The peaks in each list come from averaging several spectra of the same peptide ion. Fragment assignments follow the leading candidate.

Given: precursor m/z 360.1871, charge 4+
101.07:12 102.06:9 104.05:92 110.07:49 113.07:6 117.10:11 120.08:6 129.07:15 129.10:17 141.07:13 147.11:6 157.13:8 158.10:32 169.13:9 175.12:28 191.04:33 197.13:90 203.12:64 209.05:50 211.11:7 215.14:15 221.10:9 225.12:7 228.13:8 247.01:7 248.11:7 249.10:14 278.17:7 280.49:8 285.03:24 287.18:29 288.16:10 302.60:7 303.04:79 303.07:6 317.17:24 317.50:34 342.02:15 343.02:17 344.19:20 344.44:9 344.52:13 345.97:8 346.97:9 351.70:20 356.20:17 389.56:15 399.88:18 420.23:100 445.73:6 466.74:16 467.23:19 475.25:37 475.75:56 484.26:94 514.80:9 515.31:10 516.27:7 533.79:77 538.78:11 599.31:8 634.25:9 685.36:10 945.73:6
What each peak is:
175.12 → y(1)
287.18 → y(4) 2+
351.70 → y(5) 2+
420.23 → y(6) 2+
280.49 → y(6) 3+
484.26 → y(7) 2+
533.79 → y(8) 2+
356.20 → y(8) 3+
225.12 → b(2)
278.17 → y(4)-H2O 2+
685.36 → y(5)-NH3
475.25 → y(7)-H2O 2+
475.75 → y(7)-NH3 2+
197.13 → a(2)
344.19 → prec-CH4SO 4+
228.13 → int. VQ
101.07 → imm(Q)
102.06 → imm(E)
104.05 → imm(M)
110.07 → imm(H)
344.44 → prec-CH4SO 4+ 13C
Proposed peptides:
1. E[Glu->pyro-Glu]LM[Oxidation]VQHEERIR, 0.99
Calculated monoisotopic mass: 1436.7194 Da
Share of listed intensity explained: 52%
Protein: Cytochrome bd-I ubiquinol oxidase subunit 1 (cydA, P0ABJ9)
Location: 309-319
Taxon: Escherichia coli

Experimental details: Sample from Escherichia coli. Fragmentation used: HCD.